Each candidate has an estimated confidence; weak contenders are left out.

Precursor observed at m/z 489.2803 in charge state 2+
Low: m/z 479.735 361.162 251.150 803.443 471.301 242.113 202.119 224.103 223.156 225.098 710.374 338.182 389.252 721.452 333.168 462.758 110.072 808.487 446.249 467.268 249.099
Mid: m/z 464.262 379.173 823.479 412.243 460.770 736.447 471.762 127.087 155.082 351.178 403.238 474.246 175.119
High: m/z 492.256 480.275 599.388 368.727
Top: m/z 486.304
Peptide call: GPSHIPTLR
How sure: 99%
Mass error: +0.6 ppm | Explained intensity: 93% | Stretches of unproven order: T7-L8
Ion assignments:
110.072: H immonium
127.087: a2
155.082: b2
175.119: y1
223.156: int(HI-CO)
224.103: b3-H2O
225.098: int(SH)
242.113: b3
251.150: int(HI)
338.182: int(SHI)
351.178: a4
361.162: b4-H2O
368.727: y6^2
379.173: b4
389.252: y3
403.238: y7-H2O^2
412.243: y7^2
460.770: y8^2
464.262: a5
474.246: b5-H2O
480.275: precursor-H2O^2
486.304: y4
492.256: b5
599.388: y5
736.447: y6
803.443: b8
823.479: y7

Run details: Conditions of this sample: run type: standard. Fragmented using HCD. These are synthetic peptides, not a digest.